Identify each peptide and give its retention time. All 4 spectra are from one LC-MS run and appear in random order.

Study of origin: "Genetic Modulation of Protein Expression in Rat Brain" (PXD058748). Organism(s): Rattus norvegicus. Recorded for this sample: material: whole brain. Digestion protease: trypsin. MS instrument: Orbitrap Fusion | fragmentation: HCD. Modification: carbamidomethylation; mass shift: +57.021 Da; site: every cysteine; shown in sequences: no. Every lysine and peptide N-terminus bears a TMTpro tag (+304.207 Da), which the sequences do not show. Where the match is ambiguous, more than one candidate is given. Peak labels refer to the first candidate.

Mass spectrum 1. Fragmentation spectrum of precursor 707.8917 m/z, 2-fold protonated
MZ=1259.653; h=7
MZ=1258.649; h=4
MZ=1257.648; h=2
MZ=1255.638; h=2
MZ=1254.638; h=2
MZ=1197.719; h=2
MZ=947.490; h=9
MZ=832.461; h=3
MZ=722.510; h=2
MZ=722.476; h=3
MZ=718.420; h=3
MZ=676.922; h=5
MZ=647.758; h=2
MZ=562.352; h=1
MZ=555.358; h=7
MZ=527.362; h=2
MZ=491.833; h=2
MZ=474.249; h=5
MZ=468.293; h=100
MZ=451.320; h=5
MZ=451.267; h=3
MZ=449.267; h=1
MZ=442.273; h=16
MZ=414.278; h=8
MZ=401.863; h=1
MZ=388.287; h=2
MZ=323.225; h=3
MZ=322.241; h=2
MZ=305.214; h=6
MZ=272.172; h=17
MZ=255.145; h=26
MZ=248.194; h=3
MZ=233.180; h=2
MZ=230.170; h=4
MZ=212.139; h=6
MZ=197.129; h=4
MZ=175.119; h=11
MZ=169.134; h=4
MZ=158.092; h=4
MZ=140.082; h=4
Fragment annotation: 175.119 y1, 272.172 y2, 468.293 y4, 442.273 b1, 555.358 b2, 718.420 b3, 832.461 b4, 947.490 b5, 474.249 b5++, 158.092 y1-NH3, 255.145 y2-NH3, 451.267 y4-NH3, 414.278 a1, 527.362 a2, 169.134 internal-PV-CO, 197.129 internal-PV, 305.214 whole tag
Call: HLYNDPVPR
Estimated confidence: almost certain
Eluted at 18.7 min

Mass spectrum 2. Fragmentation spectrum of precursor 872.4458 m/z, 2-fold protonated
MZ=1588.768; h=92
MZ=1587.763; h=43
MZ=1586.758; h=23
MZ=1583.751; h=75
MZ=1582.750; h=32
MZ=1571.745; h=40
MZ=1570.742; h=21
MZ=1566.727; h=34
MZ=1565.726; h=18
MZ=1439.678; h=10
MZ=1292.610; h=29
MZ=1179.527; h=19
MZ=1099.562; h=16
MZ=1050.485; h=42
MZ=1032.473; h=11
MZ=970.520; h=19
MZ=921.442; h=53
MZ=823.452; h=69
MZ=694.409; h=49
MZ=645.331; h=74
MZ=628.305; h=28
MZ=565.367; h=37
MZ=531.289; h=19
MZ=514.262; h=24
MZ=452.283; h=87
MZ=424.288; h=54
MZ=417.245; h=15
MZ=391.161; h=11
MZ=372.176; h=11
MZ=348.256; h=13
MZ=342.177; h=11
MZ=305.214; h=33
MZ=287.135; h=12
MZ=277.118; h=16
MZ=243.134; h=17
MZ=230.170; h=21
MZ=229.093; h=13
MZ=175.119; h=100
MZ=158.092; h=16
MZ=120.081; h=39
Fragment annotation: 175.119 y1, 417.245 y3, 531.289 y4, 645.331 y5, 921.442 y7, 1050.485 y8, 1179.527 y9, 1292.610 y10, 452.283 b1, 565.367 b2, 694.409 b3, 823.452 b4, 970.520 b5, 1099.562 b6, 158.092 y1-NH3, 287.135 y2-NH3, 514.262 y4-NH3, 628.305 y5-NH3, 1032.473 y8-H2O, 424.288 a1, 229.093 internal-NN, 243.134 internal-LE, 277.118 internal-EF, 342.177 internal-NNL, 372.176 internal-LEE, 391.161 internal-FEN, 120.081 Imm-F, 305.214 whole tag
Call: FLEEFENNLER
Estimated confidence: almost certain
Eluted at 82.0 min

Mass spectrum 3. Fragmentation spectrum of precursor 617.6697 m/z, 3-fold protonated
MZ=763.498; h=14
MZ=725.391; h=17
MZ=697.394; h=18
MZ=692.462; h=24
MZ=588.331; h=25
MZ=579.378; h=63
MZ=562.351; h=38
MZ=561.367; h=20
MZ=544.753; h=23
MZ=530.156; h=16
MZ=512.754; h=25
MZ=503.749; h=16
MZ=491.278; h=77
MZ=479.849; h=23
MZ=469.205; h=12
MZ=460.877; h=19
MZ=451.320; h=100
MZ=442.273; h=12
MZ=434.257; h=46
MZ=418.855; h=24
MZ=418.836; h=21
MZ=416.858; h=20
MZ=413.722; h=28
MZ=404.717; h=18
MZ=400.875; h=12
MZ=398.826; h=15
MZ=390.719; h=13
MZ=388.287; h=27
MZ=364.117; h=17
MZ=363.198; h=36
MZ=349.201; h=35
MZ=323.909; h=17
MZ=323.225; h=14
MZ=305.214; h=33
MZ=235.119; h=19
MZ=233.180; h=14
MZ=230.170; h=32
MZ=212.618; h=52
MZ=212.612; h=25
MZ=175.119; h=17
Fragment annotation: 451.320 y1, 579.378 y2, 692.462 y3, 763.498 y4, 434.257 b1, 491.278 b2, 588.331 b3, 725.391 b4, 363.198 b4++, 413.722 b5++, 544.753 b7++, 561.367 y2-H2O, 562.351 y2-NH3, 404.717 b5-H2O++, 697.394 a4, 235.119 internal-PH, 364.117 internal-TM[Oxidation]D, 305.214 whole tag
Call: EGPHTM[Oxidation]DAIQK
Estimated confidence: almost certain
Eluted at 15.8 min

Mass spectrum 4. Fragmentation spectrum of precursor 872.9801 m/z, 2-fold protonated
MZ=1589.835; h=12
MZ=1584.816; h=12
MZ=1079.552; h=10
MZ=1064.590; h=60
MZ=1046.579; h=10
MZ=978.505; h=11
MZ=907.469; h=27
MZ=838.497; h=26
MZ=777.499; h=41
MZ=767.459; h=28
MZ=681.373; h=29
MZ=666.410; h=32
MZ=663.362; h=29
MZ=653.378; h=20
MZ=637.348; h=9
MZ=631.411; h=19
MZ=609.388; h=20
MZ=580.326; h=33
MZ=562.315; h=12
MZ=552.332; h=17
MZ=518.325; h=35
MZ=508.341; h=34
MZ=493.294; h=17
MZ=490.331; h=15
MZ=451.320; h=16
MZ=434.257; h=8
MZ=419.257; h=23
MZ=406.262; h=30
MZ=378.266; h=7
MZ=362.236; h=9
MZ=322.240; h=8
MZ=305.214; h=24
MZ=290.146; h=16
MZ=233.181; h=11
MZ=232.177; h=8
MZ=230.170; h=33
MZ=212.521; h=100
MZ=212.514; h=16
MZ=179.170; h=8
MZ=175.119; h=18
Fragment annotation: 451.320 y1, 508.341 y2, 609.388 y3, 666.410 y4, 767.459 y5, 838.497 y6, 1064.590 y8, 406.262 b1, 493.294 b2, 580.326 b3, 681.373 b4, 907.469 b6, 978.505 b7, 1079.552 b8, 490.331 y2-H2O, 1046.579 y8-H2O, 562.315 b3-H2O, 663.362 b4-H2O, 378.266 a1, 552.332 a3, 653.378 a4, 305.214 whole tag
Call: TSSTPEATGTGK
Estimated confidence: almost certain
Eluted at 14.1 min